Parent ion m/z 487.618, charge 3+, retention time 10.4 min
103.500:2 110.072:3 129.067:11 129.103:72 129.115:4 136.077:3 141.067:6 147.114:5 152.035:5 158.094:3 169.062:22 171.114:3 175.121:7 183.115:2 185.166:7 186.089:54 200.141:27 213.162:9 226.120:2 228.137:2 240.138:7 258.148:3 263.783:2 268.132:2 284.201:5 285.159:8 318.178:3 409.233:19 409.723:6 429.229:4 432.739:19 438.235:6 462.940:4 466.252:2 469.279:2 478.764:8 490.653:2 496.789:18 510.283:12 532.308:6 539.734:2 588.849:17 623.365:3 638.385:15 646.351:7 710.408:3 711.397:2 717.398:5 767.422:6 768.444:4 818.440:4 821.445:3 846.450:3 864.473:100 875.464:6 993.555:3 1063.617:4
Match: GQVLAKPGSITPHR [0.99]
Modified residues: none | Elemental formula: C64H109N21O18 | Matched intensity: 67% | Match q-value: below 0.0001 | Protein: Elongation factor Tu (tuf, A0A4P6HN18) | Neutral mass: 1459.832 Da | Order not shown by the fragments: G1-Q2, P12-H13
Marked peaks: 175.121 y1 | 409.233 y3 | 510.283 y4 | 623.365 y5 | 710.408 y6 | 767.422 y7 | 864.473 y8 | 432.739 y8 2+ | 496.789 y9 2+ | 1063.617 y10 | 532.308 y10 2+ | 588.849 y11 2+ | 638.385 y12 2+ | 186.089 b2 | 285.159 b3 | 469.279 b5 | 169.062 b2-NH3 | 268.132 b3-NH3 | 158.094 a2 | 185.166 internal-VL-CO | 200.141 internal-AK | 213.162 internal-VL | 228.137 internal-QV | 240.138 internal-GSI-H2O | 258.148 internal-GSI | 284.201 internal-VLA | 110.072 imm(H) | 129.115 imm(R)

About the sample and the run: Sample conditions: material: cells; genotype: wild type; treatment: electron donor: ethanol; dose: 20 mM; medium: sulfate basal medium with cobalt and vitamin B12; time: mid-exponential phase. Digestion of the proteins employed trypsin. MS2 spectra: HCD, acquired on Orbitrap Exploris 480.